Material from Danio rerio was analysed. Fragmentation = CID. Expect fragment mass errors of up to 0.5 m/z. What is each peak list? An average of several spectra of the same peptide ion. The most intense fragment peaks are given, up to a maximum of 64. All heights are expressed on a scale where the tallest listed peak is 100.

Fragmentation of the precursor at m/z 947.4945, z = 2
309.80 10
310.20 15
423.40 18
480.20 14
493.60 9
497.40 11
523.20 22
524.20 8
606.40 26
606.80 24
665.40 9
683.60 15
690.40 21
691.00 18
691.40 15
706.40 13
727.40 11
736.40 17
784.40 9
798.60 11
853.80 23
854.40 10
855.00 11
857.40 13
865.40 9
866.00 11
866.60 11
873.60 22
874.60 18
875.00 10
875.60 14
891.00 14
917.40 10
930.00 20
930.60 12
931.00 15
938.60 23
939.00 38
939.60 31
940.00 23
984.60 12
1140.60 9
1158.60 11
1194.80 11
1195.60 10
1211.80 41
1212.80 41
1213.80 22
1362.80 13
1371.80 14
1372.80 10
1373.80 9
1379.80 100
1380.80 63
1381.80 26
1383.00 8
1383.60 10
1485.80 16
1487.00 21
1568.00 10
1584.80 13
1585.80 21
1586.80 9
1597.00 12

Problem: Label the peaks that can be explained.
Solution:
1379.80 y12+
1380.80 y12+ iso1
1211.80 y10+
606.40 y10++
938.60 precursor-H2O++
523.20 y4+
873.60 y7+
690.40 y12++
736.40 y6+
1485.80 b14+
683.60 b7+
310.20 y2+
891.00 y16++
1371.80 b13+
1584.80 b15+
1362.80 y12-NH3+
984.60 y8-NH3+
798.60 y14++
1158.60 b11+
497.40 b5-H2O+
1372.80 b13+ iso1
1140.60 b11-H2O+
665.40 b7-H2O+
524.20 y4+ iso1

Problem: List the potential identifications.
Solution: LGQSEPAPLQHNVNVYK [99%]

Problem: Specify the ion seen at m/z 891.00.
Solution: m/z 891.00 is due to y16++, that is, the last 16 residues (GQSEPAPLQHNVNVYK), charge 2+.

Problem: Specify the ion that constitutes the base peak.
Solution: m/z 1379.80 corresponds to y12+, i.e. the last 12 residues (PAPLQHNVNVYK), charge 1+.

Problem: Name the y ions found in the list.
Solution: y2, y4, y6, y7, y10, y12, y14 and y16.